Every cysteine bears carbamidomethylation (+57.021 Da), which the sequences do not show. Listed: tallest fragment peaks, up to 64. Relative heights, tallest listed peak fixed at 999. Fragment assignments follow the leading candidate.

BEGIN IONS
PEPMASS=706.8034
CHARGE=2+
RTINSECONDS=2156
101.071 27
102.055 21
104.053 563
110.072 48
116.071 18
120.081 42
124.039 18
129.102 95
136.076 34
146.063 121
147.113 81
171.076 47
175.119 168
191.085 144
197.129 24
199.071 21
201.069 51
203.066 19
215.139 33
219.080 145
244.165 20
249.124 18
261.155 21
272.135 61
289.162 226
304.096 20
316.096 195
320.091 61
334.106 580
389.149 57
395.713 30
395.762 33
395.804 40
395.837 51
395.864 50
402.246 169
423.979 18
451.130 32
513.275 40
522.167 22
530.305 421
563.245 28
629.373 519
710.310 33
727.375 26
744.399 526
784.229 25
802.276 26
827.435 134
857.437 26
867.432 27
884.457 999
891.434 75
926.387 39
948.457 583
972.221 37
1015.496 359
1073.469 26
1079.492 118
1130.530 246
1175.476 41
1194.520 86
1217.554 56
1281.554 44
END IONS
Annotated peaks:
175.119: y1 +R
289.162: y2 +N
402.246: y3 +I
530.305: y4 +Q
629.373: y5 +V
744.399: y6 +D
891.434: y7 +M(+15.99)
948.457: y8 +G
1079.492: y9 +M
1194.520: y10 +D
1281.554: y11 +S
219.080: b2 +MS
334.106: b3 +D
522.167: b5 +MG
784.229: b7 +M(+15.99)D
272.135: y2-NH3
513.275: y4-NH3
727.375: y6-NH3
827.435: y7-CH4SO
884.457: y8-CH4SO
1015.496: y9-CH4SO
1130.530: y10-CH4SO
1217.554: y11-CH4SO
201.069: b2-H2O
316.096: b3-H2O
191.085: a2
203.066: SD internal
304.096: DMG internal
320.091: GM(+15.99)D internal
451.130: DMGM(+15.99) internal
101.071: imm. Q
104.053: imm. M
Ranked matches:
1. MSDMGM(+15.99)DVQINR, firm
Formula: C54H93N17O21S3 | Calculated monoisotopic mass: 1411.5894 Da | Precursor error: +2.0 ppm | Share of listed intensity explained: 85% | Backbone bonds with an ion: 11 of 11 | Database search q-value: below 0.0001 | Precursor neutral mass: 1411.592 Da | Order not fixed by the main ion series: none

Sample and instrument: In terms of species, the sample is from Schistosoma mansoni. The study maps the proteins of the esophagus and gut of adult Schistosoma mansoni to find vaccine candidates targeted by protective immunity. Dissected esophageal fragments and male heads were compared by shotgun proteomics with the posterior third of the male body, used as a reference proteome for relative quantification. Conditions of this sample: material: esophageal fragment; time: adult, 45 days after mouse infection. Cleaved with trypsin.